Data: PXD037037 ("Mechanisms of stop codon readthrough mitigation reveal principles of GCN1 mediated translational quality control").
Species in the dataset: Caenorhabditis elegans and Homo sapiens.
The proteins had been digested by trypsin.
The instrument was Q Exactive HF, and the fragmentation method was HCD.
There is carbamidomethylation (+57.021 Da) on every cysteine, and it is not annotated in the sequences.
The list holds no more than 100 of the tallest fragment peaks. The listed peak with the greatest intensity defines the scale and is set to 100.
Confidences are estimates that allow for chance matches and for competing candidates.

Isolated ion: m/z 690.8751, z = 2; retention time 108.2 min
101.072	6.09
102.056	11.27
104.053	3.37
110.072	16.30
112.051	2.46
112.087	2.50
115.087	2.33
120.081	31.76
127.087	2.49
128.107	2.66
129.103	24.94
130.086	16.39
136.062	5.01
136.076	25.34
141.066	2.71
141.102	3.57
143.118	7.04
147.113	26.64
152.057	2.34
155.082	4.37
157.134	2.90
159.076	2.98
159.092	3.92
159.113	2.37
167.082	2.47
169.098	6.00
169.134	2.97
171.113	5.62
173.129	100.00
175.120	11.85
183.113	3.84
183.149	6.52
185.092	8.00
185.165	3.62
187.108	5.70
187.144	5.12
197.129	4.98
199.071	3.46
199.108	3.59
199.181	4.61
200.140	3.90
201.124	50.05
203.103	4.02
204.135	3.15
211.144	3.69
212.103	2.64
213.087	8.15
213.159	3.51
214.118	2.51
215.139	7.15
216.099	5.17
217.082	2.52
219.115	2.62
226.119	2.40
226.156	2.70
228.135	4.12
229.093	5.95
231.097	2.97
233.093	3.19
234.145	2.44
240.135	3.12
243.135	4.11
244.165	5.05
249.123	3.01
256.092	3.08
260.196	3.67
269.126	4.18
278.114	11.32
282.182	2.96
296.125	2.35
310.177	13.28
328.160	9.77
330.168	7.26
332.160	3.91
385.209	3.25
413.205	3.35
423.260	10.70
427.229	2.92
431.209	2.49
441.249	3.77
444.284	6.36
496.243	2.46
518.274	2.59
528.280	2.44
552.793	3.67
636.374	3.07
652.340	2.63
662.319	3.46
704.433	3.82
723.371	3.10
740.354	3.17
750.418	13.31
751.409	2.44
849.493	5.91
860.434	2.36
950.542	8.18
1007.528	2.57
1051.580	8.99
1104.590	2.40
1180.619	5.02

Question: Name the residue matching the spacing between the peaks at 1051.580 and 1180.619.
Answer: It works out to 129.039, which fits glutamate (E) (residue mass 129.043).

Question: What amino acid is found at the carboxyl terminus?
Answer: K, lysine.

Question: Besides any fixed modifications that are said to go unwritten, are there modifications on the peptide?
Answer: No modification to report.

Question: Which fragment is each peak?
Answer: 147.11 is y1 +K; 310.18 is y2 +Y; 423.26 is y3 +L; 636.37 is y5 +NV; 750.42 is y6 +N; 849.49 is y7 +V; 950.54 is y8 +T; 1051.58 is y9 +T; 1180.62 is y10 +E; 201.12 is b2 +SL; 330.17 is b3 +E; 431.21 is b4 +T; 129.10 is y1-18; 130.09 is y1-17; 183.11 is b2-18; 413.21 is b4-18; 173.13 is a2; 185.09 is int. TT-18; 185.17 is int. VL-28; 203.10 is int. TT; 213.09 is int. ET-18; 213.16 is int. VL; 214.12 is int. VN; 215.14 is int. LE-28; 229.09 is int. NN; 231.10 is int. ET; 243.14 is int. LE; 328.16 is int. VNN; 427.23 is int. VNNV; 441.25 is int. NNVL; 102.06 is imm. E; 136.08 is imm. Y

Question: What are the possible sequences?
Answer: SLETTVNNVLYK
Estimated confidence: near certain

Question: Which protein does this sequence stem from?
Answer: ET module (gfi-1, Q94246, Caenorhabditis elegans), residues 1897 to 1908; it is shared, with other genes numbering 1.